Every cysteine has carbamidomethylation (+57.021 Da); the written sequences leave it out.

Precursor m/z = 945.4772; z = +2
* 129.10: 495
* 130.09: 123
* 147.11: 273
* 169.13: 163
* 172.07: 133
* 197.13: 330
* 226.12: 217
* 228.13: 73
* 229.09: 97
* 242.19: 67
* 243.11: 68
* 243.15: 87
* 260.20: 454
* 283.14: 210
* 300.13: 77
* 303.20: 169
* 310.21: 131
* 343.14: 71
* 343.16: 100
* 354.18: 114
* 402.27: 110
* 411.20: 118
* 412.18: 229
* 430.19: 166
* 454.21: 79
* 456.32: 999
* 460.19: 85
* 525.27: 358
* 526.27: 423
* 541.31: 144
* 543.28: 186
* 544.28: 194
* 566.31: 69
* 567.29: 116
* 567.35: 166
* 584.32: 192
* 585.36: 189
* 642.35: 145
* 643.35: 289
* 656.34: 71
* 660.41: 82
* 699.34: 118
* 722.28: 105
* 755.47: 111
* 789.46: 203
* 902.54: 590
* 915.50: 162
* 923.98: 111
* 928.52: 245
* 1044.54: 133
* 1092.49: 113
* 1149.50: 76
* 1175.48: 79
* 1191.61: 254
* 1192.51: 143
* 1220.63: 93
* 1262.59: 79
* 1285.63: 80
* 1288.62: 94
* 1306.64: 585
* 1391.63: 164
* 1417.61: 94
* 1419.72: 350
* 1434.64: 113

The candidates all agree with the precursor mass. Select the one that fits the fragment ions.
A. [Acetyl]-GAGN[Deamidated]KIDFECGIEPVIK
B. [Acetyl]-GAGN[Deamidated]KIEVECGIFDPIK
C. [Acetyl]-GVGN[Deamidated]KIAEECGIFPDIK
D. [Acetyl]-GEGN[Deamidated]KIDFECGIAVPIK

A
Totals of matched b and y ions: 12 for A, 7 for B, 3 for C and 5 for D.

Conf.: strong, 90%
Matched peaks: y1-18 129.10, y1-17 130.09, y1 147.11, internal-PV-28 169.13, internal-PV 197.13, y2-18 242.19, y2 260.20, internal-PVI 310.21, y4 456.32, internal-ECGI 460.19, y5-18 567.35, y5 585.36, y7 755.47, y8 915.50, y9 1044.54, b11-17 1175.48, y10 1191.61, b11 1192.51, y11-18 1288.62, y11 1306.64, b13-17 1417.61, y12 1419.72, b13 1434.64